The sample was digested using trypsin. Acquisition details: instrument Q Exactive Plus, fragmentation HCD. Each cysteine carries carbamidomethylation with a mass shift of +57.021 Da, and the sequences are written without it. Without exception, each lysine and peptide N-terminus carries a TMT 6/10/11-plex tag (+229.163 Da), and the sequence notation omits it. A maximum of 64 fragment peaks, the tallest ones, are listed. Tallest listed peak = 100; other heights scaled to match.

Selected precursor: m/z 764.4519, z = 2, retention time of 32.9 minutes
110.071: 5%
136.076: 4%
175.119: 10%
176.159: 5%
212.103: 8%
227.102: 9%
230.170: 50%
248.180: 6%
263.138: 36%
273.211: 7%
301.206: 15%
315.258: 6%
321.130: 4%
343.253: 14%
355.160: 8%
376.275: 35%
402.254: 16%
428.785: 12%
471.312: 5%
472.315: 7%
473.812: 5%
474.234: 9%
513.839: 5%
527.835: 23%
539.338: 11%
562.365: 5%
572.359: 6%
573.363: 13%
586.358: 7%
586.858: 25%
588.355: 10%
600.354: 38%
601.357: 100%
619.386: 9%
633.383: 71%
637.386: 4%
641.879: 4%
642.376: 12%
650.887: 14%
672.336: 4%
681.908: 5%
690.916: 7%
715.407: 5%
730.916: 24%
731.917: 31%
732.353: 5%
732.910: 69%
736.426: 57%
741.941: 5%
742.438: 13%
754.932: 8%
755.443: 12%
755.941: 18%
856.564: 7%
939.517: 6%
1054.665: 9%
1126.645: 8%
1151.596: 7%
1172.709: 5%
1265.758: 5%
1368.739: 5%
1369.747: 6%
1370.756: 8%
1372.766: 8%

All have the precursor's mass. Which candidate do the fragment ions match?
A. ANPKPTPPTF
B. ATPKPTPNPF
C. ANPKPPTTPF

Candidate B: ATPKPTPNPF.

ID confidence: 98%
Fragment matches:
230.170	whole tag
263.138	y2
273.211	a1
301.206	b1
402.254	b2
471.312	a3
474.234	y4
527.835	b6^2
633.383	b8^2
672.336	y6
681.908	b9^2
755.443	precursor-18^2
755.941	precursor-17^2
856.564	b4
1054.665	b6
1126.645	y8
1265.758	b8